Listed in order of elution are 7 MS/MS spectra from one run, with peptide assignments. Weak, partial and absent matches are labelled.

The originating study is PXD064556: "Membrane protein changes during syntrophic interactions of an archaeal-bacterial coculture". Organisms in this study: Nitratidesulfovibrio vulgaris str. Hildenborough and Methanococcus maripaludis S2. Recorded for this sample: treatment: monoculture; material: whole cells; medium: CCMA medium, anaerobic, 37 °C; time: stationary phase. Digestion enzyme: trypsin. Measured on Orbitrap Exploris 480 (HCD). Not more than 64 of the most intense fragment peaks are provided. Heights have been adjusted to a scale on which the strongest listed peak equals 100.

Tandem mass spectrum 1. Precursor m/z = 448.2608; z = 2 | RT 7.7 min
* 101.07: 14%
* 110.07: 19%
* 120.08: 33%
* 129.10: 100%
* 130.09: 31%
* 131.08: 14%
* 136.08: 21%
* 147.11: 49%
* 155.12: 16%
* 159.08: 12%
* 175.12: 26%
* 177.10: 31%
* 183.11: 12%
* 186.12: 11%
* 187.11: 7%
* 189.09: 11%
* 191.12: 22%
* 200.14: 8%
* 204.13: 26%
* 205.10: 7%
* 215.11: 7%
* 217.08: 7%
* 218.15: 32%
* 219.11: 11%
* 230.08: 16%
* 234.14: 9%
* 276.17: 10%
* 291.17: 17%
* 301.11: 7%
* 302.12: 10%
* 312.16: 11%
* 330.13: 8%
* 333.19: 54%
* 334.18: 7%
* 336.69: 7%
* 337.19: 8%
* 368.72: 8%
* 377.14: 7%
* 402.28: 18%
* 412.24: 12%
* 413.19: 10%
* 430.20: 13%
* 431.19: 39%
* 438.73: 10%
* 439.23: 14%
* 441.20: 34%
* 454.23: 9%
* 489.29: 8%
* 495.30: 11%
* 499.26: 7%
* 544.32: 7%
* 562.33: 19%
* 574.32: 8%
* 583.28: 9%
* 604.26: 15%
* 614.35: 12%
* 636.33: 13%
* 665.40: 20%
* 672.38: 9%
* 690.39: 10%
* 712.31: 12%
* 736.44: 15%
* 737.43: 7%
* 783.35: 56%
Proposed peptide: ASAGLYKGK at M+1
Certainty: 0.99
Theoretical neutral mass: 893.4971 Da
Source protein: Molybdenum cofactor biosynthesis protein (moaB, Q6LX67)
Species: Methanococcus maripaludis
Residues whose order the peaks leave open: G4-L5, Y6-K7
Fragment matches: y1-18 = 129.10 | y1 = 147.11 | y1-17 = 130.09 | y2 = 204.13 | imm Y = 136.08 | y6 = 665.40 | y7 = 736.44 | a2 = 131.08 | b2 = 159.08 | y8(2+) = 412.24 | y4 = 495.30 | y2-18 = 186.12 | b7-18(2+) = 337.19 | y7(2+) = 368.72 | y2-17 = 187.11 | int(GLY) = 334.18

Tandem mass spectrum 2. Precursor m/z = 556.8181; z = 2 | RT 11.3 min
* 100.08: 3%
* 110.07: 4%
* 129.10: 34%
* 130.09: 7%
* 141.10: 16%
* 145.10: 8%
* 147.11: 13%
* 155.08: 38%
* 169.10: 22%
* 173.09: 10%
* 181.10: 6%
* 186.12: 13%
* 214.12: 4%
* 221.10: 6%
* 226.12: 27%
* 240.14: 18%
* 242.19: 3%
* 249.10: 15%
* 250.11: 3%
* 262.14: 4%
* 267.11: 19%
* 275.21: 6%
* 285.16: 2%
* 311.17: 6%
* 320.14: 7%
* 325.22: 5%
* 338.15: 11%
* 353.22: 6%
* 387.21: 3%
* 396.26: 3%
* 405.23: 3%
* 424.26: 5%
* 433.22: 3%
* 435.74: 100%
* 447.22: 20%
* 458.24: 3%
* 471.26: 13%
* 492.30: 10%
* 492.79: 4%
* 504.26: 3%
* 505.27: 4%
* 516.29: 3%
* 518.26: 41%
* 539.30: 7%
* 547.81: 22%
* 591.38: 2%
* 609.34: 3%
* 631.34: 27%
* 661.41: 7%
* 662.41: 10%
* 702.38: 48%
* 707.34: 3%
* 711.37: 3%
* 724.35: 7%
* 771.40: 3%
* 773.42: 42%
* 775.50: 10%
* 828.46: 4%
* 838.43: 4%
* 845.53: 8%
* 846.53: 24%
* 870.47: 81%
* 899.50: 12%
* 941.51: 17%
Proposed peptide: EHAIAMALKK at M+1
Certainty: 0.85
Other possibilities: something unlisted (confidence 0.15)
Theoretical neutral mass: 1110.6219 Da
Source protein: Phosphoribosylamine--glycine ligase (purD, Q6M079)
Species: Methanococcus maripaludis
Residues whose order the peaks leave open: E1-H2, A5-L8
Fragment matches: y1-18 = 129.10 | y8 13C = 846.53 | b2 = 267.11 | b2-18 = 249.10 | y1 = 147.11 | b3 = 338.15 | y6 13C = 662.41 | y8 = 845.53 | y6 = 661.41 | b3-18 = 320.14 | y1-17 = 130.09 | y2 = 275.21 | imm H = 110.07 | b4-18 = 433.22 | b5-18 = 504.26

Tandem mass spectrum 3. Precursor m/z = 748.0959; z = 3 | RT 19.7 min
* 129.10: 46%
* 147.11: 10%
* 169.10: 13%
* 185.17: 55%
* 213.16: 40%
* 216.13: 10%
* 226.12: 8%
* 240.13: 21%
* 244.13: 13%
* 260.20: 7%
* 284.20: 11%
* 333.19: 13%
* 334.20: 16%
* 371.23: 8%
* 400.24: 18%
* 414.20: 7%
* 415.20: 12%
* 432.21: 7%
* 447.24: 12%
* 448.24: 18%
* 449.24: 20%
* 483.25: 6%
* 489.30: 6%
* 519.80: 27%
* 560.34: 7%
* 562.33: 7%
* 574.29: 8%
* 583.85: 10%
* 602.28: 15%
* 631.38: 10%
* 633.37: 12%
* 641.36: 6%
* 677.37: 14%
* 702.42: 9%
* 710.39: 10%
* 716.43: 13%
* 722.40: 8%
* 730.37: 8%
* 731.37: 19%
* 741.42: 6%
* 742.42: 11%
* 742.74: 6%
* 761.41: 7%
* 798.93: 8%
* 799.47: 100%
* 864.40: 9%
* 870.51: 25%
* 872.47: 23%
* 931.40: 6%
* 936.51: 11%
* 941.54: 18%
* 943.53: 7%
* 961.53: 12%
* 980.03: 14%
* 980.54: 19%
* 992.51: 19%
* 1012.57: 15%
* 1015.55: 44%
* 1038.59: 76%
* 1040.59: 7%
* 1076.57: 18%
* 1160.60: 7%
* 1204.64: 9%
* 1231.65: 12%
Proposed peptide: unassigned

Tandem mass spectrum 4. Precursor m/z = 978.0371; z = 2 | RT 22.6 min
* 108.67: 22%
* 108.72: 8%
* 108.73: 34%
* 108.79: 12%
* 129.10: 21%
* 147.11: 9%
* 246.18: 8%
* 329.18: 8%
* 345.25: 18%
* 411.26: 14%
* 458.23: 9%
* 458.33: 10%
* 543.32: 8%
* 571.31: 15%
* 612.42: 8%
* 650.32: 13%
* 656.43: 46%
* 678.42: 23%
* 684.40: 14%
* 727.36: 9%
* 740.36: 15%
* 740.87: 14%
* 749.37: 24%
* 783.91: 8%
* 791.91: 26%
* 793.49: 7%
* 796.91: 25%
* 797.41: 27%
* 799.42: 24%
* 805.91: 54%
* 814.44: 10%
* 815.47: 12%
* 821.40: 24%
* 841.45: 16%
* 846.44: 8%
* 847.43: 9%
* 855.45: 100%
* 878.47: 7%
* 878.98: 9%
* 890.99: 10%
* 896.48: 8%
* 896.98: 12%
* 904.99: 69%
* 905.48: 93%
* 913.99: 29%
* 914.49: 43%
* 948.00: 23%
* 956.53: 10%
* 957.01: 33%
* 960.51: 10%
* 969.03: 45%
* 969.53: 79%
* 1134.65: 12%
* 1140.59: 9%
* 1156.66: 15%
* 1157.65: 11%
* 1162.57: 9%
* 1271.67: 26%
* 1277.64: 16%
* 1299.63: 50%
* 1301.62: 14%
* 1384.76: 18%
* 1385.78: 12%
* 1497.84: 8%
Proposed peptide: KAEELLDQNVHPTIVVK with a sodium ion in place of a proton (+21.982 Da); the site is not settled
Certainty: 0.90
Fragment matches: b15(2+) = 855.45 | y16-17(2+) = 905.48 | precursor-17(2+) = 969.53 | b16(2+) = 904.99 | b14(2+) = 805.91 | b11 = 1299.63 | y6 = 656.43 | precursor-18(2+) = 969.03 | y16(2+) 13C = 914.49 | y16(2+) = 913.99 | b14-17(2+) = 797.41 | y11 = 1271.67 | b14-18(2+) = 796.91 | b7 = 821.40 | b13(2+) = 749.37 | y1-18 = 129.10 | y12 = 1384.76 | y3 = 345.25 | b5 = 571.31 | b13-18(2+) = 740.36 | b6 = 684.40 | int(PTIV) = 411.26 | b11(2+) = 650.32 | b16-17(2+) 13C = 896.98 | y4 = 458.33 | y15(2+) 13C = 878.98 | b4 = 458.23 | y1 = 147.11 | b10 = 1162.57 | y13 = 1497.84 | a5 = 543.32 | b16-17(2+) = 896.48 | b15-18(2+) = 846.44 | y2 = 246.18 | b3 = 329.18 | y7 = 793.49 | y15(2+) = 878.47

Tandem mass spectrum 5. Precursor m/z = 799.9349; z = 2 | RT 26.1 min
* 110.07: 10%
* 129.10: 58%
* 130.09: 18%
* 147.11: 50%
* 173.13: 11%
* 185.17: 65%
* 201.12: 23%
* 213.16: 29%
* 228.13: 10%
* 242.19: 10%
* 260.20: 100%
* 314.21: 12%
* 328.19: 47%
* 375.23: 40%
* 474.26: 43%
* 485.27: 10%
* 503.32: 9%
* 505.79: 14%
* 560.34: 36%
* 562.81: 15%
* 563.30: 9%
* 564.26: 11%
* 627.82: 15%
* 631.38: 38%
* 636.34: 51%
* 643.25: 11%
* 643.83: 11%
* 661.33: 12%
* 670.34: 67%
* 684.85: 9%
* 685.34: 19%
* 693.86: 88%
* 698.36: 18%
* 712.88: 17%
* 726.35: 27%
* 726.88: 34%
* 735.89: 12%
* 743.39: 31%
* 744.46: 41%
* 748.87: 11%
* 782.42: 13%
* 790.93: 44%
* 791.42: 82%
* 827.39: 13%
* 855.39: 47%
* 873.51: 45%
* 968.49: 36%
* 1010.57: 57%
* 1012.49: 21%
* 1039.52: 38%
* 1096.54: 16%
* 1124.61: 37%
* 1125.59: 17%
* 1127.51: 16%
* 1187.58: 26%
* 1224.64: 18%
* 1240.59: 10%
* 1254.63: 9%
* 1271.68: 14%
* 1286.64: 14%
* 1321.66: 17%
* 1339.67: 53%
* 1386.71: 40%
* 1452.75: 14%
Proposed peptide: LVDFNHELAGKDLK
Certainty: 0.99
Theoretical neutral mass: 1597.8464 Da
Source protein: peptidylprolyl isomerase (slyD, Q6LZQ2)
Species: Methanococcus maripaludis
Specificity: one end was not made by the enzyme
Residues whose order the peaks leave open: none
Fragment matches: y2 = 260.20 | y12(2+) = 693.86 | precursor-17(2+) = 791.42 | b12(2+) = 670.34 | a2 = 185.17 | y1-18 = 129.10 | y9 = 1010.57 | b12 = 1339.67 | y11(2+) = 636.34 | y1 = 147.11 | b3 = 328.19 | y8 = 873.51 | precursor-18(2+) = 790.93 | y7 = 744.46 | y12 = 1386.71 | y3 = 375.23 | y6 = 631.38 | b9 = 1039.52 | y10 = 1124.61 | y5 = 560.34 | b8 = 968.49 | b13(2+) = 726.88 | y13(2+) = 743.39 | b2 = 213.16 | b6 = 726.35 | y12-17(2+) = 685.34 | b11 = 1224.64 | a6 = 698.36 | y1-17 = 130.09 | b12-18 = 1321.66 | b10 = 1096.54 | y11-17(2+) = 627.82 | y10(2+) = 562.81 | y11 = 1271.68 | b13 = 1452.75 | y9(2+) = 505.79 | b12-18(2+) = 661.33 | y2-18 = 242.19 | imm H = 110.07 | y12-18(2+) = 684.85 | y4 = 503.32

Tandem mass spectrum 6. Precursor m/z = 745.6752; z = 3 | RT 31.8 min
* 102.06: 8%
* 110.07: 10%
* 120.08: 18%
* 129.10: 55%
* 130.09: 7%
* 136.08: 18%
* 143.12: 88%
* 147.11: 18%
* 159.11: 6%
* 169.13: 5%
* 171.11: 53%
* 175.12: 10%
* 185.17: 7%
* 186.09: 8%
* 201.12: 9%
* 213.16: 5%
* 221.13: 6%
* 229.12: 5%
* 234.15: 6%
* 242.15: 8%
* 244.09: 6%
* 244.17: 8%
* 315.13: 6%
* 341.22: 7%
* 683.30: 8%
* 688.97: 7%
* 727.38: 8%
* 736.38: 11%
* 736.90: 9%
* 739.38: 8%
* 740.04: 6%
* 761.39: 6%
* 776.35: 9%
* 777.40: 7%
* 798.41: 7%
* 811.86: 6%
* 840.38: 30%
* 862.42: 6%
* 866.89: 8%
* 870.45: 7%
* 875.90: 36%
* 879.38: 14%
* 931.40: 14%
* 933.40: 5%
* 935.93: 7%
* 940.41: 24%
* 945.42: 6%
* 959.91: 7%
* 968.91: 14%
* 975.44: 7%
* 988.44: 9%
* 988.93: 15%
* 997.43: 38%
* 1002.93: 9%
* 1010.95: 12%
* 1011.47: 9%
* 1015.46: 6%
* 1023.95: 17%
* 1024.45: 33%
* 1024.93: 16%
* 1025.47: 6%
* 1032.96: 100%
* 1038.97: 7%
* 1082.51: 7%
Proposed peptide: AVANEAGANFYTINGPEIMSK, carrying a calcium ion in place of two protons (+37.947 Da) at an undetermined site
Certainty: 0.45
Other possibilities: AVANEAGANFYTINGPELMSK with a calcium ion in place of two protons (+37.947 Da) (unlocalised) (confidence 0.45)
Fragment matches, assuming the first: y19(2+) = 1032.96 | a2 = 143.12 | y1-18 = 129.10 | b2 = 171.11 | y18(2+) = 997.43 | y16(2+) = 875.90 | y19-17(2+) = 1024.45 | y15(2+) = 840.38 | y17(2+) = 940.41 | imm Y = 136.08 | imm F = 120.08 | y1 = 147.11 | y19-18(2+) = 1023.95 | y18-17(2+) = 988.93 | y17-18(2+) = 931.40 | y18-18(2+) = 988.44 | y13(2+) = 776.35 | b3 = 242.15 | int(AN) = 186.09 | imm E = 102.06 | y16-18(2+) = 866.89 | y19(3+) = 688.97 | y1-17 = 130.09 | y2 = 234.15 | b10 = 945.42 | y14(2+) = 811.86 | int(NE) = 244.09 | int(ANE) = 315.13

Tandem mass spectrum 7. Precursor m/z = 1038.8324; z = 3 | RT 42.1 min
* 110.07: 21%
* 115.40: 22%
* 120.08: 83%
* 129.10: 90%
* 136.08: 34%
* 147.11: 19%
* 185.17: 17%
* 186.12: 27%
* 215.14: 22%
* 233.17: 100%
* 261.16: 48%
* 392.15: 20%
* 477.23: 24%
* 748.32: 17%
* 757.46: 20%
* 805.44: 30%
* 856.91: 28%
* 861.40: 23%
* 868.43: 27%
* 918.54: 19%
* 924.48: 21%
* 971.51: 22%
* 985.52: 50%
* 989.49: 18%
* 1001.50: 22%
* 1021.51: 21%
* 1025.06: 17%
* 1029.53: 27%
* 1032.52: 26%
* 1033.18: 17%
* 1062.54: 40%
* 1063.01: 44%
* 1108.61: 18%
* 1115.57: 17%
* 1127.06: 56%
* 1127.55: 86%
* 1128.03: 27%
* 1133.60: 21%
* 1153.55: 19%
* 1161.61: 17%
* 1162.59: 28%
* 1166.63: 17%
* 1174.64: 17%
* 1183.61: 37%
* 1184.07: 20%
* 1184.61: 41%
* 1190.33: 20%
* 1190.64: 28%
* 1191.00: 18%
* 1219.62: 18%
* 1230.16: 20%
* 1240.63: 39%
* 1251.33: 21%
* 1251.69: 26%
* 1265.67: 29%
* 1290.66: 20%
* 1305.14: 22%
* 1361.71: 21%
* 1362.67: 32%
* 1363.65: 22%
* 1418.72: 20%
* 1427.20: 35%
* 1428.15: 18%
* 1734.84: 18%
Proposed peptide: IFEDENIEFEISELDENEISKINSEK at M+1
Certainty: 0.99
Theoretical neutral mass: 3112.4612 Da
Source protein: tRNA (guanine(37)-N(1))-methyltransferase (MMP0323, Q6M0E8)
Species: Methanococcus maripaludis
Residues whose order the peaks leave open: I1-F2, F9-E10, S12-D15, N17-E18, S20-I22, N23-E25
Fragment matches: a2 = 233.17 | y1-18 = 129.10 | y19(2+) 13C = 1127.55 | imm F = 120.08 | y19(2+) = 1127.06 | b2 = 261.16 | y18(2+) = 1062.54 | y21(2+) = 1240.63 | y20(2+) = 1183.61 | y24(2+) = 1427.20 | y23(2+) = 1362.67 | y7 = 805.44 | y4 = 477.23 | b7 = 861.40 | y22(2+) = 1305.14 | y16(2+) = 924.48 | y11 = 1290.66 | int(FED) = 392.15 | y1 = 147.11 | y8 = 918.54 | y15 = 1734.84 | b6 = 748.32 | y10 = 1161.61